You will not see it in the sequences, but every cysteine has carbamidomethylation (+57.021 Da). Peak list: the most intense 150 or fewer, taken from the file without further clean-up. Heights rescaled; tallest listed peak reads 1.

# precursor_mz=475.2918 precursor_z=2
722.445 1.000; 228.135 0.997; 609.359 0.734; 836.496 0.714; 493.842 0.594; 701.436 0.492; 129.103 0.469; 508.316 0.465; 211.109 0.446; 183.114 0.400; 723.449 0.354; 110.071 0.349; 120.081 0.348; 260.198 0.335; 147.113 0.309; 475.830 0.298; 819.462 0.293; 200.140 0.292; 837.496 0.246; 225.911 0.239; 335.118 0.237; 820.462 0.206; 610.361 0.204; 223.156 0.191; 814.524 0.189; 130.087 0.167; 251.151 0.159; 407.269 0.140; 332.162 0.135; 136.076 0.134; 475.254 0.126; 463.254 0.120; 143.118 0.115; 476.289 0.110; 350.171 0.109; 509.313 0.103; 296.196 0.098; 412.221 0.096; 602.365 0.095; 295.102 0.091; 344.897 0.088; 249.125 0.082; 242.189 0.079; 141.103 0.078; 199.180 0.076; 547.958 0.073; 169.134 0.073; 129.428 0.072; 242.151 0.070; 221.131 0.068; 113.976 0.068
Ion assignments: 147.113: y1 +K, 260.198: y2 +L, 407.269: y3 +F, 508.316: y4 +T, 609.359: y5 +T, 722.445: y6 +L, 836.496: y7 +N, 228.135: b2 +LN, 129.103: y1-H2O, 130.087: y1-NH3, 242.189: y2-H2O, 819.462: y7-NH3, 211.109: b2-NH3, 200.140: a2, 221.131: int TF-CO, 249.125: int TF, 332.162: int TTF-H2O, 350.171: int TTF, 463.254: int LTTF, 120.081: immonium F, 610.361: y5 iso1, 723.449: y6 iso1, 820.462: y7-NH3 iso1, 837.496: y7 iso1
Match: LNLTTFLK
Assignment confidence: very strong, 99%
Mods: none
Explained intensity: 64%
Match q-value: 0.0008
Precursor neutral mass: 948.569 Da
Residues the ladder does not order: none

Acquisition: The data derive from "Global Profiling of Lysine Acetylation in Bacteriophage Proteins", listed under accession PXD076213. Proteins were cut into peptides with trypsin. Instrument used: Q Exactive HF. Fragmentation used: HCD.